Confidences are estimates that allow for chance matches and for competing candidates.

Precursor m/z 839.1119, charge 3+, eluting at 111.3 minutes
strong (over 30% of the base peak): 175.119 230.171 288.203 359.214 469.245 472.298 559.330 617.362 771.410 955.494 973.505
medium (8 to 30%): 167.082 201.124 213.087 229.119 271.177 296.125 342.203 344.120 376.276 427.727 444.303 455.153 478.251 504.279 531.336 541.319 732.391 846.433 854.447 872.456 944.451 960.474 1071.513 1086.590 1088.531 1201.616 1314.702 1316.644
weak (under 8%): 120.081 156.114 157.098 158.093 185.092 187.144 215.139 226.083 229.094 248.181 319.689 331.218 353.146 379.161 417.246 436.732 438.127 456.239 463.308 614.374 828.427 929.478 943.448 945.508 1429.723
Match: [+229.1629]-EISPDTTLLDLQNNDISELR (confidence 99%)
Chemical formula: C104[13C]4H180N27[15N]O40; Theoretical neutral mass: 2514.3016 Da; Share of listed intensity explained: 83%; Bonds covered: 18 of 19
Fragment ions: b_3 = 559.330 | b_5 = 771.410 | b_7-H2O = 955.494 | y_2 = 288.203 | b_7 = 973.505 | y_5 = 617.362 | b_2 = 472.298 | y_1 = 175.119 | b_1 = 359.214 | tag ion = 230.171 | b_6 = 872.456 | b_6-H2O = 854.447 | y_4 = 504.279 | y_8 = 960.474 | b_3-H2O = 541.319 | y_9-NH3 = 1071.513 | y_11 = 1316.644 | y_10 = 1201.616 | y_9 = 1088.531 | a_2 = 444.303 | y_6 = 732.391 | internal IS = 201.124 | internal PD = 213.087 | internal LD = 229.119 | internal NND = 344.120 | y_2-NH3 = 271.177 | b_10 = 1314.702 | b_8 = 1086.590 | internal SP-H2O = 167.082 | internal LLD = 342.203 | a_3 = 531.336 | y_7 = 846.433 | y_8-NH3 isotope = 944.451 | y_3 = 417.246 | y_8-NH3 = 943.448 | y_7-H2O = 828.427 | internal TL = 215.139 | internal SP = 185.092 | internal SP-CO = 157.098 | a_7 = 945.508 | y_12 = 1429.723 | internal TL-CO = 187.144 | internal NN = 229.094 | a_1 = 331.218 | y_1-NH3 = 158.093

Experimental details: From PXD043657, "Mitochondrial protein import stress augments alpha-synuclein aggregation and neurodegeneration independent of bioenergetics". This one is from Mus musculus. The sample: material: spinal cord, Triton X-100 insoluble fraction; extract: 0.5% Triton X-100 insoluble fraction. The digestion used trypsin. Instrument: Orbitrap Fusion Lumos.